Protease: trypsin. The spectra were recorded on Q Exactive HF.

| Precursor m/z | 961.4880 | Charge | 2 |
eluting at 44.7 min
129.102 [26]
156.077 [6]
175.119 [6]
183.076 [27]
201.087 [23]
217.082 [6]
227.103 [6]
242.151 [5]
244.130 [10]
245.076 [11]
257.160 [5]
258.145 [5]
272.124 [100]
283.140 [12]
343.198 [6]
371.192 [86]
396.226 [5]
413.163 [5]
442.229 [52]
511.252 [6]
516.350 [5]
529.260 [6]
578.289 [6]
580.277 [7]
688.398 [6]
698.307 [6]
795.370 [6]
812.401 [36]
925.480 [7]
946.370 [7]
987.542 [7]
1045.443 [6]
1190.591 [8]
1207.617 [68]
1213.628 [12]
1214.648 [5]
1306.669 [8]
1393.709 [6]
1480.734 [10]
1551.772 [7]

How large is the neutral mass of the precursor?
1920.961 Da, from (m/z − 1.00728) × 2.

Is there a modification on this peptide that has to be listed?
Yes. Reportable: acetylation on the N-terminus.

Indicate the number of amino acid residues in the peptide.
19 residues long.

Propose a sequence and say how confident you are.
[+42.0106]-SAAVASSVPANLPHSTNTR
Confidence: firm, 99%

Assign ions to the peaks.
175.12	y(1)
183.08	b(2)-H2O
201.09	b(2)
242.15	AAV internal
244.13	a(3)
258.15	VAS internal
272.12	b(3)
283.14	PAN internal
343.20	a(4)
371.19	b(4)
442.23	b(5)
511.25	b(6)-H2O
529.26	b(6)
578.29	y(5)
795.37	y(7)-NH3
812.40	b(9)
925.48	y(8)
1190.59	b(13)-NH3
1207.62	b(13)
1306.67	y(12)
1393.71	y(13)
1480.73	y(14)
1551.77	y(15)

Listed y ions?
y1, y5, y8, y12, y13, y14 and y15.